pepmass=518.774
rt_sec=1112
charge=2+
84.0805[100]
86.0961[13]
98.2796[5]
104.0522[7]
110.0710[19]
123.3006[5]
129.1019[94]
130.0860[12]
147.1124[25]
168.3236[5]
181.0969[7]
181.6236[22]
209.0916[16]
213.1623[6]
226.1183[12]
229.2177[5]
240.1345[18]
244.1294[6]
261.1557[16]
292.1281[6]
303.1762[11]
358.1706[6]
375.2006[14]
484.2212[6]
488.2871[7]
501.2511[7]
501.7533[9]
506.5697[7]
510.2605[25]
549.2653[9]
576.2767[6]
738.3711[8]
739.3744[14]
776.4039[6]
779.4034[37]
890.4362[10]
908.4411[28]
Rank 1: KEGSFLNNK, 99%
PTMs: none
Molecular formula: C45H73N13O15
Matched intensity: 71%
Cleavages seen: 6 of 8
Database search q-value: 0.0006
Residues whose order the peaks leave open: G3-F5
Ions assigned:
147.11 y1
261.16 y2
375.20 y3
488.29 y4
779.40 y7
908.44 y8
549.27 b5
776.40 b7
890.44 b8
129.10 y1-H2O
130.09 y1-NH3
244.13 y2-NH3
358.17 y3-NH3
240.13 b2-H2O
510.26 p-NH3²⁺
292.13 internal GSF
84.08 K-NH3 immonium
86.10 L/I immonium

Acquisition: In terms of species, the sample is from Arabidopsis thaliana. Experimental condition: genotype: DCS3 overexpression (HA tag); treatment: immunoprecipitation bait DCS3 (HA tag). Proteins were subjected to digestion with trypsin. Data were collected with HCD fragmentation on Orbitrap Fusion.